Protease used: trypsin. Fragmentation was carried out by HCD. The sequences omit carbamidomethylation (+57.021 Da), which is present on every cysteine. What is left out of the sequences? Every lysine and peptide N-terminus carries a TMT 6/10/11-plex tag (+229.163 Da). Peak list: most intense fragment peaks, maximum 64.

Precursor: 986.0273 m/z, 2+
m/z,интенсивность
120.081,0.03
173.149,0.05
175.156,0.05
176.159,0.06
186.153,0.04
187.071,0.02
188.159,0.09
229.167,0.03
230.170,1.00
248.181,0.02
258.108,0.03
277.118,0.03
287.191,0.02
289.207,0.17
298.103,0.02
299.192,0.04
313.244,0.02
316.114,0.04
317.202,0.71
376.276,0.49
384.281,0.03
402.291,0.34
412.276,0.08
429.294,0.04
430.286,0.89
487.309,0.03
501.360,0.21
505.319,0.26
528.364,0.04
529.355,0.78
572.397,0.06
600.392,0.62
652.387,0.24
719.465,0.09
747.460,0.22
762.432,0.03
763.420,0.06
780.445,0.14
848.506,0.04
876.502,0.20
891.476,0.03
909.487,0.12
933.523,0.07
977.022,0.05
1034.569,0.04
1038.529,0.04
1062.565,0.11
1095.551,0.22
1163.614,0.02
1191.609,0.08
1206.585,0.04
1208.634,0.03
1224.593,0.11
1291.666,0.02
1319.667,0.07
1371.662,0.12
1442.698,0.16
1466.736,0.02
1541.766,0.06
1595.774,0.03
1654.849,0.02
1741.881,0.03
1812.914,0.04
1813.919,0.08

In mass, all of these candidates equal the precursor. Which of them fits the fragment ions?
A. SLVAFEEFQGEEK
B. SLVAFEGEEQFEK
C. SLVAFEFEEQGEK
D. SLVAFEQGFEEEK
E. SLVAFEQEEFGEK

B
b and y ions that find a matching peak: 16 for A, 24 for B, 16 for C, 17 for D and 16 for E.

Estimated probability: 99%
Labelled peaks:
y1+	376.276
y2+	505.319
y3+	652.387
y4+	780.445
y5+	909.487
y6+	1038.529
y7+	1095.551
y8+	1224.593
y9+	1371.662
y10+	1442.698
y11+	1541.766
y12+	1654.849
b1+	317.202
b2+	430.286
b3+	529.355
b4+	600.392
b5+	747.460
b6+	876.502
b7+	933.523
b8+	1062.565
b9+	1191.609
b10+	1319.667
b11+	1466.736
b12+	1595.774
y2-H2O+	487.309
y4-H2O+	762.432
y4-NH3+	763.420
y5-H2O+	891.476
y8-H2O+	1206.585
b2-H2O+	412.276
a1+	289.207
a2+	402.291
a3+	501.360
a4+	572.397
a5+	719.465
a6+	848.506
a8+	1034.569
a9+	1163.614
a10+	1291.666
precursor-H2O++	977.022
int(EG)	187.071
int(EQ)	258.108
int(FE)	277.118
int(EGE-H2O)	298.103
int(EGE)	316.114
F immonium	120.081
intact tag	230.170